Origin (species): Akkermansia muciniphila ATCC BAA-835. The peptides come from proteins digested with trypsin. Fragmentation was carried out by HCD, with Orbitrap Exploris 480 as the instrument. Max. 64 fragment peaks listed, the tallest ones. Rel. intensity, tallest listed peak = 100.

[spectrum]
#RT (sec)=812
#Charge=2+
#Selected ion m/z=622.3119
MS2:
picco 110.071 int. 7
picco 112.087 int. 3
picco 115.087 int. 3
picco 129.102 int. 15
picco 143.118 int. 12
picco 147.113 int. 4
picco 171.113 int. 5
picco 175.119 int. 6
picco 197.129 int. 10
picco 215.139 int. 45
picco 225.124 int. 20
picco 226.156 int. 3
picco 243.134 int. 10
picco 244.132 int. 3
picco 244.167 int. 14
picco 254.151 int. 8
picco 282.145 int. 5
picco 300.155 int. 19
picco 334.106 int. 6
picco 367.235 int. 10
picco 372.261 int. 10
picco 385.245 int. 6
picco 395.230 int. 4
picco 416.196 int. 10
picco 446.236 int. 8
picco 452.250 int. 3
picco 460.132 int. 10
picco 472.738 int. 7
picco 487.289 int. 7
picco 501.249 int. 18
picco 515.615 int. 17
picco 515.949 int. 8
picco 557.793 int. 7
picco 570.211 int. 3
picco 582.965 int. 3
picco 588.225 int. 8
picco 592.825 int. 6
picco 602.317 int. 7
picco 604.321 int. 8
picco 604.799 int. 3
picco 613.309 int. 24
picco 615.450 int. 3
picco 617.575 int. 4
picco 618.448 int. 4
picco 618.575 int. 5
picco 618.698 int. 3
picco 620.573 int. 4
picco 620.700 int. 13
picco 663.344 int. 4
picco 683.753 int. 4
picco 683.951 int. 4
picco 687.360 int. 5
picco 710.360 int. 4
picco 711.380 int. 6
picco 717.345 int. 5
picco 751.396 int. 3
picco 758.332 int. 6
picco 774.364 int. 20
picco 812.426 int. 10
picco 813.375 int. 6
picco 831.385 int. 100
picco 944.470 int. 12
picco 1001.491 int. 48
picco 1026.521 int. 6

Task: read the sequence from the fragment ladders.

The precursor m/z of 622.3119 at charge 2+ translates to a neutral mass of 1242.609 Da.

Start at 19.018 (water plus a proton) and follow the y series from the C-terminus:
y1 147.113: +128.095 = K
y2 244.167: +97.054 = P
y3 372.261: +128.094 = K
y4 487.289: +115.028 = D
y5 602.317: +115.028 = D
y6 717.345: +115.028 = D
y7 774.364: +57.019 = G
y8 831.385: +57.021 = G
y9 944.470: +113.085 = L/I
y10 1001.491: +57.021 = G
Step from the final y ion to the whole peptide (MH+): 242.13 = possibly E + L/I, or K + N (order not shown)

We read the b series from the N-terminus, starting from a proton (1.007):
b2 243.134: +242.127 = possibly E + L/I, or K + N (order not shown)
b3 300.155: +57.021 = G

So far the sequence reads {242.127}GLGGDDDKPK, with masses in place of the unread parts. I and L are not distinguished.

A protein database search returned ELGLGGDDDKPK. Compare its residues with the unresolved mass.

The gap of 242.127 is EL, calculated 242.127.
The whole peptide comes to 1242.609 Da, against 1242.609 measured.

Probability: 99%
Annotation: 147.113 y1 | 244.167 y2 | 372.261 y3 | 487.289 y4 | 602.317 y5 | 717.345 y6 | 774.364 y7 | 831.385 y8 | 416.196 y8++ | 944.470 y9 | 472.738 y9++ | 1001.491 y10 | 501.249 y10++ | 557.793 y11++ | 243.134 b2 | 300.155 b3 | 129.102 y1-H2O | 226.156 y2-H2O | 813.375 y8-H2O | 225.124 b2-H2O | 282.145 b3-H2O | 395.230 b4-H2O | 452.250 b5-H2O | 215.139 a2 | 613.309 p-H2O++ | 143.118 int. LG-CO | 171.113 int. LG | 244.132 int. DK